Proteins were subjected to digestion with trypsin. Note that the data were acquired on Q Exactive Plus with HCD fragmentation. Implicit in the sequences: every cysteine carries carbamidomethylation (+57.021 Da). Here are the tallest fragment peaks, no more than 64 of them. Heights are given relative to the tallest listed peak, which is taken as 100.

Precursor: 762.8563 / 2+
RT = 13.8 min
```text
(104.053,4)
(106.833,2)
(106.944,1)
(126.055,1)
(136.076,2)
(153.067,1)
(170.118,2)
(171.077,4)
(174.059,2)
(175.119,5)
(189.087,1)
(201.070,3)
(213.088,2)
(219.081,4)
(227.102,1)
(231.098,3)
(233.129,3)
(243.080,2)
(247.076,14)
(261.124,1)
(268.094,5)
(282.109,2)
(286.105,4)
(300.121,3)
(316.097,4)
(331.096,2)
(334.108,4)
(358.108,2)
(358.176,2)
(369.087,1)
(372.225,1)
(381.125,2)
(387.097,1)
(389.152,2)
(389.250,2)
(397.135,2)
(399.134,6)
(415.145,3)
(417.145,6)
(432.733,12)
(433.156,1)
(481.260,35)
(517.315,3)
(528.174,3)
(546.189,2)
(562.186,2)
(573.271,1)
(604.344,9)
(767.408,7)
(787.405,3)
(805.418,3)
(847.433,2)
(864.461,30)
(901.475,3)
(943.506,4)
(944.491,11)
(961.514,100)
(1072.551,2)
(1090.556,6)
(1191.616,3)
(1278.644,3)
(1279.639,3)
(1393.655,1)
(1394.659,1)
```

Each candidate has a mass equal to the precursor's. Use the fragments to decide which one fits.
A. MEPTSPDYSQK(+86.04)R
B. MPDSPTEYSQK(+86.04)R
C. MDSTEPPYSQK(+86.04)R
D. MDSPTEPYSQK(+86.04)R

Answer: C

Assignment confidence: probable, 90%
Peak identities: 104.053 imm(M), 136.076 imm(Y), 171.077 internal ST-H2O, 175.119 y1+, 189.087 internal ST, 213.088 internal TE-H2O, 219.081 a2+, 227.102 internal EP, 231.098 internal TE, 233.129 internal PY-CO, 247.076 b2+, 261.124 internal PY, 316.097 b3-H2O+, 334.108 b3+, 358.176 internal PPY, 372.225 y2-NH3+, 389.250 y2+, 417.145 b4-H2O+, 432.733 y6++, 433.156 internal DSTE, 481.260 y7++, 517.315 y3+, 546.189 b5-H2O+, 573.271 internal PPYSQ, 604.344 y4+, 767.408 y5+, 787.405 internal PPYSQK(+86.04), 847.433 y6-NH3+, 864.461 y6+, 943.506 y7-H2O+, 944.491 y7-NH3+, 961.514 y7+, 1072.551 y8-H2O+, 1090.556 y8+, 1278.644 y10+, 1279.639 y10+ isotope, 1393.655 y11+, 1394.659 y11+ isotope